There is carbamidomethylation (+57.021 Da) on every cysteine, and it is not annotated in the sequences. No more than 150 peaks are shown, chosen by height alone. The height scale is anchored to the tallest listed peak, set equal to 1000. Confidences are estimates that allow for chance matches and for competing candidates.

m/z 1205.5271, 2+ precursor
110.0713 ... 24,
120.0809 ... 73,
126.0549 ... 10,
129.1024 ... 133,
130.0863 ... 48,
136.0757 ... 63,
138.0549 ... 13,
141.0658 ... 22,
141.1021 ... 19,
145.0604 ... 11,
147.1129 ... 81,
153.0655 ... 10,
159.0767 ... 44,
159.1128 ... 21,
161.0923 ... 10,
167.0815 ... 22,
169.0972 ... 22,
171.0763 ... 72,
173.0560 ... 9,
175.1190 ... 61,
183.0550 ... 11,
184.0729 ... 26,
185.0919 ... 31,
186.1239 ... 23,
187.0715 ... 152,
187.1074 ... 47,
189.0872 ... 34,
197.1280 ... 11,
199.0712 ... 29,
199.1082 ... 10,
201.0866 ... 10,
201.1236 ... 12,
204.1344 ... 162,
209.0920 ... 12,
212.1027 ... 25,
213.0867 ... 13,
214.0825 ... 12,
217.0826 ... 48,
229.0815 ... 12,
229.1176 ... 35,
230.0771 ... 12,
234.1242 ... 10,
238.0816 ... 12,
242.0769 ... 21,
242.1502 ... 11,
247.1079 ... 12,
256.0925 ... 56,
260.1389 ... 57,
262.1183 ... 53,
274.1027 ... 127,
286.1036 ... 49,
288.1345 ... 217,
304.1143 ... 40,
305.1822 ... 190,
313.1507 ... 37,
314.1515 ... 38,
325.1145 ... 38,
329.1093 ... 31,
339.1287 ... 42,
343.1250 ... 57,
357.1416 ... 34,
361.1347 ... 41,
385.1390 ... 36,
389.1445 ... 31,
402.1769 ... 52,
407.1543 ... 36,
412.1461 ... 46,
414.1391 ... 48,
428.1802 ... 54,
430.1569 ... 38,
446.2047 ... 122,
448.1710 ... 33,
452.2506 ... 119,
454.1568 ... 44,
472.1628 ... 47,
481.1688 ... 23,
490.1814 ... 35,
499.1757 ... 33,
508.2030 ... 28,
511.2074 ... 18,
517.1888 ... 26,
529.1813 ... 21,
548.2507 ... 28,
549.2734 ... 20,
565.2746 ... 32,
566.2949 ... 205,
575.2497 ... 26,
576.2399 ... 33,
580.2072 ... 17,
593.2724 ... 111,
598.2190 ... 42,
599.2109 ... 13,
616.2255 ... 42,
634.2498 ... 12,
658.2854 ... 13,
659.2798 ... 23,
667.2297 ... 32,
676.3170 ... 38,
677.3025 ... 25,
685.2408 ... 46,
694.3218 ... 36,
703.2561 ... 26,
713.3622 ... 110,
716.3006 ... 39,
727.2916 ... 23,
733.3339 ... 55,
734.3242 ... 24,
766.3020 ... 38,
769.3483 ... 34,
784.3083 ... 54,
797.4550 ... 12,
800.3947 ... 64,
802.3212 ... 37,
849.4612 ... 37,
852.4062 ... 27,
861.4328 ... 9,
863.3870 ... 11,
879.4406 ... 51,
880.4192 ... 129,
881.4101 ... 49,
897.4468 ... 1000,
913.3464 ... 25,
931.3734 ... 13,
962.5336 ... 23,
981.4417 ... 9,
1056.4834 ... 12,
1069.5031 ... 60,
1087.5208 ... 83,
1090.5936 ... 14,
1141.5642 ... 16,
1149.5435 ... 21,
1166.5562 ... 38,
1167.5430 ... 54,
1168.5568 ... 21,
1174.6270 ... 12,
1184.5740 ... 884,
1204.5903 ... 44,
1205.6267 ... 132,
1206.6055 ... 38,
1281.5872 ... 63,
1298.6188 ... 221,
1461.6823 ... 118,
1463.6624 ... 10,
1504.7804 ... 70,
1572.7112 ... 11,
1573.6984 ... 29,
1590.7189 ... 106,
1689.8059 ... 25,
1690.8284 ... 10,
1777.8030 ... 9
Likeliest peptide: GESTDGSSVEYNPW[Trp->Kynurenin]PSFNFTGK (fairly confident)
PTMs: oxidation to kynurenine on W14
Calculated mass: 2409.0397 Da
Matched intensity: 72%
Cleavages seen: 17 of 21
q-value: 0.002
Order taken from the database: G1-E2, T4-D5, G6-S8
Matched peaks: 147.1129 y1 +K | 204.1344 y2 +G | 305.1822 y3 +T | 452.2506 y4 +F | 566.2949 y5 +N | 713.3622 y6 +F | 800.3947 y7 +S | 897.4468 y8 +P | 1087.5208 y9 +W[Trp->Kynurenin] | 1184.5740 y10 +P | 1298.6188 y11 +N | 1461.6823 y12 +Y | 1590.7189 y13 +E | 1689.8059 y14 +V | 187.0715 b2 +GE | 274.1027 b3 +S | 490.1814 b5 +TD | 129.1024 y1-H2O | 130.0863 y1-NH3 | 186.1239 y2-H2O | 187.1074 y2-NH3 | 879.4406 y8-H2O | 880.4192 y8-NH3 | 1069.5031 y9-H2O | 1166.5562 y10-H2O | 1167.5430 y10-NH3 | 1281.5872 y11-NH3 | 1572.7112 y13-H2O | 1573.6984 y13-NH3 | 256.0925 b3-H2O | 357.1416 b4-H2O | 472.1628 b5-H2O | 616.2255 b7-H2O | 703.2561 b8-H2O | 802.3212 b9-H2O | 931.3734 b10-H2O | 159.0767 a2 | 145.0604 int GS | 161.0923 int ST-CO | 167.0815 int PS-H2O | 171.0763 int ST-H2O | 173.0560 int DG | 185.0919 int PS | 189.0872 int ST | 199.0712 int ES-H2O | 201.1236 int VE-CO | 212.1027 int NP | 217.0826 int ES | 229.1176 int VE | 234.1242 int FN-CO | 260.1389 int PW[Trp->Kynurenin]-CO | 262.1183 int FN | 286.1036 int STD-H2O | 288.1345 int PW[Trp->Kynurenin] | 304.1143 int STD | 361.1347 int STDG | 389.1445 int EYN-H2O | 402.1769 int NPW[Trp->Kynurenin] | 407.1543 int EYN | 446.2047 int PSFN | 593.2724 int PSFNF | 694.3218 int PSFNFT | 733.3339 int PW[Trp->Kynurenin]PSFN | 120.0809 imm(F) | 136.0757 imm(Y)

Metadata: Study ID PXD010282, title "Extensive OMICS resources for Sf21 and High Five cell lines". The study covers Spodoptera frugiperda and Trichoplusia ni. The sample: strain: Sf21; material: cells; extract: tryptic peptides, high pH reversed-phase prefractionated; method: MaxQuant Andromeda peak list, HCD FTMS. Protease used: trypsin. Processing: isotope clusters collapsed and converted to charge 1; other peaks left as measured.